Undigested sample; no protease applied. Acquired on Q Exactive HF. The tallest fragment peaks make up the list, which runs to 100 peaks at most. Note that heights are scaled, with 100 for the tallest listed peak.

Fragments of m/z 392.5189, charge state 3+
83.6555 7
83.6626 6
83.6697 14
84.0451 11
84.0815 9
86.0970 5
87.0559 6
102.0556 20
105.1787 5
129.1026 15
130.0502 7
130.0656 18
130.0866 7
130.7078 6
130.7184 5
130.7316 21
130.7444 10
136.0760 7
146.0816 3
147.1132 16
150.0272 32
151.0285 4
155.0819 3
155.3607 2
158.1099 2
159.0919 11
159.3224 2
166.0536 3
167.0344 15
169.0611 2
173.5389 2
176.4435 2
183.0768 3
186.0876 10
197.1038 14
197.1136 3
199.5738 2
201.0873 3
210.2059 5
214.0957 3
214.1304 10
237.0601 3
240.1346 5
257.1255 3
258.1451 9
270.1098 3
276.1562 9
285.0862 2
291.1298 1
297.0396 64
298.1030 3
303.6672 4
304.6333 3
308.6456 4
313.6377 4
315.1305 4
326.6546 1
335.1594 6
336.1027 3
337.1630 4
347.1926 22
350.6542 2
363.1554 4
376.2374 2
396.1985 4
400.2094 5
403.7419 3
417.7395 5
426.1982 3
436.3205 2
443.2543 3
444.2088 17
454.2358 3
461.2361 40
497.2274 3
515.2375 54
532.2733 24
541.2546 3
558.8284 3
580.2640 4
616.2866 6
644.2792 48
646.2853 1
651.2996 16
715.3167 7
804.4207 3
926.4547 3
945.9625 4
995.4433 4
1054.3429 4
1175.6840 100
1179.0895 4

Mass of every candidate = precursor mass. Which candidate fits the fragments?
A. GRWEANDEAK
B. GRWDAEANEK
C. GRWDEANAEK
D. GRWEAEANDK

GRWDEANAEK, listed as C.

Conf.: confident
Peak identities:
84.05 → imm. E-18
84.08 → imm. K-17
87.06 → imm. N
102.06 → imm. E
129.10 → y1-18
130.09 → y1-17
147.11 → y1
159.09 → imm. W
197.10 → b2-17
214.13 → b2
257.13 → int. ANA
258.15 → y2-18
276.16 → y2
313.64 → b5-18^2
315.13 → int. EAN
347.19 → y3
400.21 → b3
444.21 → y4-17
461.24 → y4
497.23 → b4-18
515.24 → b4
532.27 → y5
616.29 → a5
644.28 → b5
715.32 → b6